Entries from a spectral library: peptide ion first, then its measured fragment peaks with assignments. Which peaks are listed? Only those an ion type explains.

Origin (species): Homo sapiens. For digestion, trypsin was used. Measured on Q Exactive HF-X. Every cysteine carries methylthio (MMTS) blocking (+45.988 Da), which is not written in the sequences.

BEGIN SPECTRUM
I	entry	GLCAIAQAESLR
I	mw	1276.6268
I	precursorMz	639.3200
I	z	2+
m/z        norm. int. Ion
================================
143.118    21         a2
171.112    18         b2
175.118    4          y1
193.046    3          internal CA-CO
221.041    4          internal CA
320.107    25         b3
334.123    5          internal LCA
363.151    9          a4
375.233    9          y3
391.146    40         b4
685.363    3          y6-H2O
686.350    3          y6-NH3
703.370    35         y6
774.409    100        y7
887.489    34         y8
958.527    14         y9
1107.521   16         y10
END SPECTRUM
Confidence: confident, 99%

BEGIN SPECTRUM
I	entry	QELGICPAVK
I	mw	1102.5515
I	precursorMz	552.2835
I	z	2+
m/z        norm. int. Ion
================================
129.102    55         y1-H2O
130.087    46         y1-NH3
147.113    100        y1
230.113    65         a2
240.096    55         b2-H2O
241.080    47         b2-NH3
246.181    52         y2
258.109    67         b2
318.095    47         internal CPA
414.271    96         y4
563.268    59         y5
733.369    50         y7
END SPECTRUM
Confidence: confident, 99%

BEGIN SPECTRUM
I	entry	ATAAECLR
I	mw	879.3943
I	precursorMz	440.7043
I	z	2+
m/z        norm. int. Ion
================================
102.055    14         imm(E)
112.087    10         imm(R-NH3)
115.087    26         internal AA-CO
143.081    30         internal AA
145.097    96         a2
155.081    87         b2-H2O
157.108    6          y1-H2O
158.092    33         y1-NH3
173.092    42         b2
175.119    100        y1
183.076    7          internal AE-H2O
201.087    19         internal AE
226.118    30         b3-H2O
235.093    20         internal CL-CO
263.087    10         internal CL
271.176    23         y2-NH3
272.125    17         internal AAE
279.045    9          internal EC
288.202    10         y2
350.082    11         internal AEC
420.173    15         y3-NH3
421.120    7          internal AAEC
437.199    40         y3
548.229    7          y4-H2O
566.241    38         y4
708.316    63         y6
END SPECTRUM
Confidence: confident, 99%